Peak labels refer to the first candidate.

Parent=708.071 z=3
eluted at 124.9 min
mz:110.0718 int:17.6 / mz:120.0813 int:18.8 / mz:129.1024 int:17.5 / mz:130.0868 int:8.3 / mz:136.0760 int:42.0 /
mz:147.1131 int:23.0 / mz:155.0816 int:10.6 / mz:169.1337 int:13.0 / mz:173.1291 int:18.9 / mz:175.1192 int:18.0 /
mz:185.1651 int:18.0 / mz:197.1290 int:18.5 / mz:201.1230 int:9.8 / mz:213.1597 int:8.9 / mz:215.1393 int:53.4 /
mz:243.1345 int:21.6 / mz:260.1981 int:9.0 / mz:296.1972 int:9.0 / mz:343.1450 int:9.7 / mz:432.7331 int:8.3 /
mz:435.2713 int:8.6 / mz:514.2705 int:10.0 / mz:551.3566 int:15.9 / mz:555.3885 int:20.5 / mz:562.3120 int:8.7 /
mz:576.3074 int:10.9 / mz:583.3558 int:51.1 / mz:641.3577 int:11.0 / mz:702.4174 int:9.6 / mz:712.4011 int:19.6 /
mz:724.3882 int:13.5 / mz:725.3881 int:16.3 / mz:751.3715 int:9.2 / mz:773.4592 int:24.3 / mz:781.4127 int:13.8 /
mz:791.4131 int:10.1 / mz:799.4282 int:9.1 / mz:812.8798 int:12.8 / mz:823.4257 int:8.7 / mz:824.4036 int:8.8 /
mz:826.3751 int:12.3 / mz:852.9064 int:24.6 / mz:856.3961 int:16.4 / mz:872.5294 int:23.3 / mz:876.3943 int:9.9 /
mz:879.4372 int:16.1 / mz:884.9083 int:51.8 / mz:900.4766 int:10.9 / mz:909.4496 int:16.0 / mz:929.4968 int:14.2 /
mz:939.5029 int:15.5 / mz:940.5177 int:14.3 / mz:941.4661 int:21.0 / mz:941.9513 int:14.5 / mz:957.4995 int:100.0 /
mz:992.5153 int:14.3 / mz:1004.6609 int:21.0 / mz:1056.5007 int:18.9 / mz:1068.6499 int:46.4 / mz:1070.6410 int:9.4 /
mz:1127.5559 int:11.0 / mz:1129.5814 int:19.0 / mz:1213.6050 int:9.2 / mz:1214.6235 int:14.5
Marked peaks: b9 = 957.4995; y11++ = 583.3558; y10 = 1068.6499; y7 = 773.4592; y8 = 872.5294; y1 = 147.1131; y5 = 555.3885; b6 = 712.4011; y1-H2O = 129.1024; y11-CH4SO++ = 551.3566; b7-H2O = 781.4127; b5 = 641.3577; b8 = 900.4766; b11++ = 576.3074; PVVAM(ox) internal = 514.2705; y6 = 702.4174; b7 = 799.4282; y2 = 260.1981; PVV internal = 296.1972; y1-NH3 = 130.0868
Candidates, best first:
1. IREELASTGPPVVAM(ox)PVVIK (prob. 99%)
Modified residues: oxidation on M15
Elemental formula: C95H164N24O28S
Matched intensity: 38%
Backbone bonds with an ion: 13 of 19
Order taken from the database: I1-L5, P16-V18

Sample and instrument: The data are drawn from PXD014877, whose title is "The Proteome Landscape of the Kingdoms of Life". Experimental condition: organism: Gallus gallus; fraction: high-pH fraction 7. Protease for the digest: trypsin. The measurements used Q Exactive as the mass spectrometer and HCD for fragmentation.